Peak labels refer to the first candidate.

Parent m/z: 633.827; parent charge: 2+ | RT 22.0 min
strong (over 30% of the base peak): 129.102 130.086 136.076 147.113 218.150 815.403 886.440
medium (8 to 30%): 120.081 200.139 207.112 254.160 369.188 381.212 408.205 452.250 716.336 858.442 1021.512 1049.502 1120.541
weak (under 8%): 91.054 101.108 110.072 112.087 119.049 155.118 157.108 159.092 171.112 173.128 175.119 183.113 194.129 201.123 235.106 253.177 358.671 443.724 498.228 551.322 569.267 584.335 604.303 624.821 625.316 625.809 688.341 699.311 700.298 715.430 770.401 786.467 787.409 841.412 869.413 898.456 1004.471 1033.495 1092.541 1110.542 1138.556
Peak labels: 147.113 is y1; 218.150 is y2; 381.212 is y3; 452.250 is y4; 551.322 is y5; 1110.542 is y10; 254.160 is b2; 369.188 is b3; 498.228 is b4; 569.267 is b5; 716.336 is b6; 358.671 is b6^2+; 815.403 is b7; 408.205 is b7^2+; 886.440 is b8; 443.724 is b8^2+; 1049.502 is b9; 1120.541 is b10; 129.102 is y1-18; 130.086 is y1-17; 200.139 is y2-18; 201.123 is y2-17; 1092.541 is y10-18; 699.311 is b6-17; 869.413 is b8-17; 688.341 is a6; 787.409 is a7; 858.442 is a8; 1021.512 is a9; 624.821 is parent-18^2+; 625.316 is parent-17^2+; 171.112 is int. VA; 207.112 is int. AY-28; 235.106 is int. AY; 101.108 is imm K; 112.087 is imm R-17; 120.081 is imm F; 136.076 is imm Y
Ranking:
  RPDEAFVAYAK [0.99]
Modifications: none
Intensity explained: 92%
Backbone bonds with an ion: 10 of 10
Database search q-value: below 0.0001
Protein match: DNA-binding transcriptional repressor DeoR (deoR, A0A2T9QAV6)
Residues: 234-244
Precursor neutral mass: 1265.639 Da
Stretches of unproven order: none

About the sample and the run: The analysed material came from Salmonella enterica subsp. enterica serovar Cerro. Protein digestion was performed with trypsin. The mass spectrometer used for acquisition was Q Exactive.